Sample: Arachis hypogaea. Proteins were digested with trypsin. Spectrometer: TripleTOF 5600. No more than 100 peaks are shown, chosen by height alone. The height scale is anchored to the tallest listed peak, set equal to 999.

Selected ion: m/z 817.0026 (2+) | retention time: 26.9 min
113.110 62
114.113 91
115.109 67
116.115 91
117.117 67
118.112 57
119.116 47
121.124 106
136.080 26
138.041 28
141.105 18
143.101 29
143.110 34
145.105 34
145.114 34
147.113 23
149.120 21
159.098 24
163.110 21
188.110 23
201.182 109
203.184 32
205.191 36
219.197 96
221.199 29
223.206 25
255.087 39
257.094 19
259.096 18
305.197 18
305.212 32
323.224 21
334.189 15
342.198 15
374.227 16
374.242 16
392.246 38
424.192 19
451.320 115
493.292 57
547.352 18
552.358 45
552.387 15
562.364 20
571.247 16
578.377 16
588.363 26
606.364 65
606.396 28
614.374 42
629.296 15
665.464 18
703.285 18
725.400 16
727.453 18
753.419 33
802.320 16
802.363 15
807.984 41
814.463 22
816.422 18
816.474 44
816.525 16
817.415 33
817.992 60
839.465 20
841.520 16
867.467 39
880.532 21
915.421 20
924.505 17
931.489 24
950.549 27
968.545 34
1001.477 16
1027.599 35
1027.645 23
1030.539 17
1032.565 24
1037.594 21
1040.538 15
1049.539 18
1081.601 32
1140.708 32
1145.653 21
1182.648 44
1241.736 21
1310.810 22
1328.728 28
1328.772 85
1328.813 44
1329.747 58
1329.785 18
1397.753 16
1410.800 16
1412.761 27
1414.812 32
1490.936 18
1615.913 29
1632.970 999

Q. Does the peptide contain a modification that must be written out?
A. Yep: an iTRAQ 8-plex tag on the N-terminus and an iTRAQ 8-plex tag on K9.

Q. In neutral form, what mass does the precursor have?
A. Result 1631.991 Da; calc: (m/z − 1.00728) × 2.

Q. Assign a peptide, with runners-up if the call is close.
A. [iTRAQ8plex]-STLFNTLTK[iTRAQ8plex]
How sure: 0.99

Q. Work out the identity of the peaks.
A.
  1632.97 p
  451.32 y1
  116.12 reporter ion
  114.11 reporter ion
  115.11 reporter ion
  117.12 reporter ion
  606.36 b3
  113.11 reporter ion
  118.11 reporter ion
  493.29 b2
  119.12 reporter ion
  552.36 y2
  1182.65 b8
  807.98 p-H2O^2
  392.25 b1
  1027.60 y6
  968.55 b6
  305.21 cleaved tag
  1140.71 y7
  1081.60 b7
  588.36 b3-H2O
  1241.74 y8
  880.53 y5
  578.38 a3

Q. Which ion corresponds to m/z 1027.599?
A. m/z 1027.599 represents y6, namely the last 6 residues (FNTLTK), charge 1+.